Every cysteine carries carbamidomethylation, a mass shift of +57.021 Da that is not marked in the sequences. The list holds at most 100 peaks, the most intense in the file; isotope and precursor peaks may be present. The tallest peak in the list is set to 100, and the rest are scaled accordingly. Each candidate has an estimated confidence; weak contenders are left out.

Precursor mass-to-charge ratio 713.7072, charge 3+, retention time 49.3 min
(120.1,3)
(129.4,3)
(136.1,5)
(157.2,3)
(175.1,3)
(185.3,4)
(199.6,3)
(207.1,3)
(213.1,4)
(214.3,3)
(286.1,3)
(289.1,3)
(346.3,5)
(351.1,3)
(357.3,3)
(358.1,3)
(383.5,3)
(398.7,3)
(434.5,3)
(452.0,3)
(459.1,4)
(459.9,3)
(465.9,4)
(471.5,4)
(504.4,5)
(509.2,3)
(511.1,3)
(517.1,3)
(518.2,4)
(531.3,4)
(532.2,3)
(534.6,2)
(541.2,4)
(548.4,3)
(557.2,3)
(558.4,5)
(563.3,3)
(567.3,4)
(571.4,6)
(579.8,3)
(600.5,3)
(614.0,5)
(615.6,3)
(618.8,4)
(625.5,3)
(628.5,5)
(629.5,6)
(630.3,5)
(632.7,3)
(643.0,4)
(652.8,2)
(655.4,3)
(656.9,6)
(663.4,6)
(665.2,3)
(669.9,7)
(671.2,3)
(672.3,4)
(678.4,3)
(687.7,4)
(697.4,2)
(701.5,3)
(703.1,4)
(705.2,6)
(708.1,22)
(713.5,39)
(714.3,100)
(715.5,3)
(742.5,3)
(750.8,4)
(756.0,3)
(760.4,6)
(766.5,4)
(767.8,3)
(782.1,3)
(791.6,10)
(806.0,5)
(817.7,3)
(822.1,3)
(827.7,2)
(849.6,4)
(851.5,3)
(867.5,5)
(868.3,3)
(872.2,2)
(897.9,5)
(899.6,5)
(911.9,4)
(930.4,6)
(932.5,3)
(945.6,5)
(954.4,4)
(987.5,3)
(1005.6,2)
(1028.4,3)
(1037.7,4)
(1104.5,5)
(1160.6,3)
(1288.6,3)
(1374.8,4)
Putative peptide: IGRDCSIGAGATLTHALVGNR (confident, 99%)
PTMs: only the fixed ones
Formula: C88H151N31O29S
Monoisotopic mass: 2138.1015 Da
Precursor mass error: -0.8 ppm
Bond coverage: 10 of 20
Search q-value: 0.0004
Precursor neutral mass: 2138.100 Da
Residues the ladder does not order: I1-I7, G8-A9, A11-L13, L17-V18
Peaks accounted for: 157.2 y1-H2O, 175.1 y1, 289.1 y2, 346.3 y3, 465.9 b9 2+, 558.4 y5, 629.5 y6, 669.9 y14 2+, 687.7 b14 2+, 708.1 parent-H2O 3+, 756.0 b15 2+, 766.5 y7, 791.6 b16 2+, 867.5 y8, 930.4 b9, 987.5 b10

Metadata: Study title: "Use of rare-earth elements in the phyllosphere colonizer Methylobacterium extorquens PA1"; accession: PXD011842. The analysed material came from Methylorubrum extorquens PA1. Sample conditions: strain: PA1; material: bacterial cells. Proteins were proteolysed with trypsin. Instrument and fragmentation method: Orbitrap Fusion, HCD. Fragment m/z values are accurate only to about 0.5.